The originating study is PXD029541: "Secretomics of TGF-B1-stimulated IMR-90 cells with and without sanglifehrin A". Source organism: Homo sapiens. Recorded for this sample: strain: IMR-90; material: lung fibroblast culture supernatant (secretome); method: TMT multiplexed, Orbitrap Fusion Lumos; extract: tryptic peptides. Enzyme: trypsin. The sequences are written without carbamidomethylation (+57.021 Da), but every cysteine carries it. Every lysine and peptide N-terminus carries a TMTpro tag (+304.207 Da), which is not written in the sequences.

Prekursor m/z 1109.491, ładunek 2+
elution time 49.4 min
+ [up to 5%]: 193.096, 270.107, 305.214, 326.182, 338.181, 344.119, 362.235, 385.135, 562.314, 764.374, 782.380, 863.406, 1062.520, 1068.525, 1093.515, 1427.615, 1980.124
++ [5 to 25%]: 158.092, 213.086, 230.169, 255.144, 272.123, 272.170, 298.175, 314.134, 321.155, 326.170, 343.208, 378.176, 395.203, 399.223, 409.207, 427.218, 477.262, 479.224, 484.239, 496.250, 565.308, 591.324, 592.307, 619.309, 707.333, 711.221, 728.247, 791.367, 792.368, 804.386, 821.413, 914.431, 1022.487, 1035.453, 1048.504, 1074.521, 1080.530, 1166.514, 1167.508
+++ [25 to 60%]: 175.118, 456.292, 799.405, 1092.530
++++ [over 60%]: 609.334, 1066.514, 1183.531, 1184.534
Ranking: {"GDEGEAGDPGDDNNDIAPR": "99%"}
Share of listed intensity explained: 46% | Backbone bonds with an ion: 11 of 18 | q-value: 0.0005 | Protein: Collagen alpha-1(VI) chain (COL6A1, P12109) | Species: Homo sapiens | Observed mass: 2216.967 Da | Residues the ladder does not order: E3-E5, G7-D8, P9-D11, N13-D15
Ion assignments: 175.118 (y(1)); 272.170 (y(2)); 343.208 (y(3)); 456.292 (y(4)); 799.405 (y(7)); 914.431 (y(8)); 1183.531 (y(11)); 362.235 (b(1)); 477.262 (b(2)); 792.368 (b(5)); 863.406 (b(6)); 1035.453 (b(8)); 158.092 (y(1)-NH3); 255.144 (y(2)-NH3); 326.182 (y(3)-NH3); 782.380 (y(7)-NH3); 1166.514 (y(11)-NH3); 764.374 (a(5)); 270.107 (int. GDP); 344.119 (int. DNN); 385.135 (int. DPGD); 305.214 (tag ion); 1167.508 (y(11)-NH3 iso1); 1184.534 (y(11) iso1)